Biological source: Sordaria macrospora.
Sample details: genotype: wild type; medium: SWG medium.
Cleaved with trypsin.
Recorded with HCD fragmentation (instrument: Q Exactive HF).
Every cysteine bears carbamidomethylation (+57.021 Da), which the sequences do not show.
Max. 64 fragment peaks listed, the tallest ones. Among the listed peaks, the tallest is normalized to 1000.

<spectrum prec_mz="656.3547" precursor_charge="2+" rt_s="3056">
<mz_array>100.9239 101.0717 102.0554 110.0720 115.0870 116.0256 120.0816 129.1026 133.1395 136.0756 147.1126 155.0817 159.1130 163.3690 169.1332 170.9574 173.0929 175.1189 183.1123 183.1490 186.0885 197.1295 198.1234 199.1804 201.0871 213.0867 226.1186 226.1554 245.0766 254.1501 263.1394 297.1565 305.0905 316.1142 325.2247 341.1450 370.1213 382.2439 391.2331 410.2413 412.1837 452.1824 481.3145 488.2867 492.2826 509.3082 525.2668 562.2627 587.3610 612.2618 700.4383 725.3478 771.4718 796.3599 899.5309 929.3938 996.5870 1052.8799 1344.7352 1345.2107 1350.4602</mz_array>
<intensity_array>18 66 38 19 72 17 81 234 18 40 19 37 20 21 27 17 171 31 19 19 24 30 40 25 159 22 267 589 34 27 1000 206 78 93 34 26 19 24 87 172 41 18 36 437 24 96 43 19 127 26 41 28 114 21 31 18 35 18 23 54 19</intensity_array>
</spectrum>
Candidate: AEDPQALVPKPF [99%]
Theoretical neutral mass: 1310.6871 Da | Matched intensity: 79% | Cleavages seen: 9 of 11 | Protein match: TNT domain-containing protein (SMACR_01206, A0A8S8ZUK3) | Residues: 234-245 | Precursor neutral mass: 1310.695 Da
Interpreted peaks:
* 101.07 = imm Q
* 102.06 = imm E
* 120.08 = imm F
* 169.13 = internal VP-CO
* 173.09 = a2
* 197.13 = internal VP
* 198.12 = internal PQ-CO
* 201.09 = b2
* 213.09 = internal DP
* 226.12 = internal PQ
* 226.16 = internal PK
* 245.08 = internal ED
* 263.14 = y2
* 297.16 = internal PQA
* 316.11 = b3
* 325.22 = internal VPK
* 341.15 = internal DPQ
* 391.23 = y3
* 410.24 = internal PQAL
* 412.18 = internal DPQA
* 488.29 = y4
* 509.31 = internal PQALV
* 587.36 = y5
* 612.26 = b6
* 700.44 = y6
* 725.35 = b7
* 771.47 = y7
* 899.53 = y8
* 996.59 = y9